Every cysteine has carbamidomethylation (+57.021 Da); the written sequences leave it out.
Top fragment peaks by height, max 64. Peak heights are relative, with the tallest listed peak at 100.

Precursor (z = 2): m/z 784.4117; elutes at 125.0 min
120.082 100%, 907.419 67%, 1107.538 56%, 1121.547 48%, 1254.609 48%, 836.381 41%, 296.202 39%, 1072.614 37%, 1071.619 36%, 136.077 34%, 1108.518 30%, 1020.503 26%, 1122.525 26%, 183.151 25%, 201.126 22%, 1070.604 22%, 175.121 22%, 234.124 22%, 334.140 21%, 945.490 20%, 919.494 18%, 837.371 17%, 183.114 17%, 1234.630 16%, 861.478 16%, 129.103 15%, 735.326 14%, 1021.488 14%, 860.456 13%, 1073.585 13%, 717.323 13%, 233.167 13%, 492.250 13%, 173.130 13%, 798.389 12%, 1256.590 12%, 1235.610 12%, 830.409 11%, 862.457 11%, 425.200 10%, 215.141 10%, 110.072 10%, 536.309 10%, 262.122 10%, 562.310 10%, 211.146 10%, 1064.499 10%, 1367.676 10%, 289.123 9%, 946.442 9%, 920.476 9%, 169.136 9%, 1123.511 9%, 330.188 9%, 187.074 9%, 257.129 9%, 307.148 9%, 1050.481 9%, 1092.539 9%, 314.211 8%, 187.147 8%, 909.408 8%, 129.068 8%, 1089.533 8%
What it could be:
- VTIFSLATNEMWR, 99%
Modifications: none; Monoisotopic mass: 1566.7864 Da; Error: +14.3 ppm; Intensity explained: 41%; Backbone bonds with an ion: 8 of 12; Protein: Single-stranded DNA-binding protein, mitochondrial (SSBP1, Q04837); Neutral mass: 1566.809 Da
What each peak is: y1 (175.121) | y5 (735.326) | y6 (836.381) | y7 (907.419) | y8 (1020.503) | y9 (1107.538) | y10 (1254.609) | b2 (201.126) | b3 (314.211) | y5-H2O (717.323) | y9-H2O (1089.533) | b2-H2O (183.114) | b3-H2O (296.202) | a2 (173.130) | int. TI-CO (187.147) | int. TI (215.141) | immonium F (120.082)

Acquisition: organism=Homo sapiens. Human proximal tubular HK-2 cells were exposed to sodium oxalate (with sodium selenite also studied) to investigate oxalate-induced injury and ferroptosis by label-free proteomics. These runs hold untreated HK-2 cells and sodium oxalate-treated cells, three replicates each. Digestion protease: trypsin. Acquired on Q Exactive with HCD.